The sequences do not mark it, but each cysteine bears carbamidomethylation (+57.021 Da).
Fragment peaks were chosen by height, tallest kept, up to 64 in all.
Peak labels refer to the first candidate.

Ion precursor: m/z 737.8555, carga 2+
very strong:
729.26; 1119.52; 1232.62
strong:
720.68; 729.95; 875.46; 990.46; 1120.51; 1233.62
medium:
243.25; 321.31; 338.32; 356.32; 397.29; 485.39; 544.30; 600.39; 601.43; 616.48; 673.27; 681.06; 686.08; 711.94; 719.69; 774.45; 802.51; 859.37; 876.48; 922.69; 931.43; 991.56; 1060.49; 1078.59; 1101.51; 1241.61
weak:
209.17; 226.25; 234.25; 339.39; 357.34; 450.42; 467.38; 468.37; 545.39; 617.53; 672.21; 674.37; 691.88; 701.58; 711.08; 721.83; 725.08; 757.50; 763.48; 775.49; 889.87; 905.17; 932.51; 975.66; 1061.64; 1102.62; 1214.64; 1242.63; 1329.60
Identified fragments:
- y2, 234.25
- y3, 397.29
- y4, 544.30
- y5, 673.27
- y7, 875.46
- y8, 990.46
- y9, 1119.52
- y10, 1232.62
- y11^2, 681.06
- b2, 243.25
- b3, 356.32
- b4, 485.39
- b5, 600.39
- b7, 802.51
- b8, 931.43
- b9, 1078.59
- b10, 1241.61
- y9-H2O, 1101.51
- y10-H2O, 1214.64
- b2-NH3, 226.25
- b3-H2O, 338.32
- b4-H2O, 467.38
- b9-H2O, 1060.49
- precursor-H2O^2, 729.26
- b3 isotope, 357.34
- y4 isotope, 545.39
- b5 isotope, 601.43
- y5 isotope, 674.37
- y7 isotope, 876.48
- b8 isotope, 932.51
- y8 isotope, 991.56
- y9-H2O isotope, 1102.62
- y9 isotope, 1120.51
- y10 isotope, 1233.62
- b10 isotope, 1242.63
Hits:
* NKIEDTTEFYSK (0.99)
PTMs: none
Chemical formula: C65H99N15O24
Share of listed intensity explained: 74%
Backbone bonds with an ion: 9 of 11
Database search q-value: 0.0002
Precursor neutral mass: 1473.696 Da

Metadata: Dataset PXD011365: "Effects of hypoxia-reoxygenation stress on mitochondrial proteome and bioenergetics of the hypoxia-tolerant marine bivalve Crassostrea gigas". The origin of the sample is Magallana gigas. Experimental condition: material: gill mitochondria; extract: phosphoprotein-enriched mitochondrial proteins. The enzyme used for digestion was trypsin. MS2 resolution: low (0.5 m/z tolerance).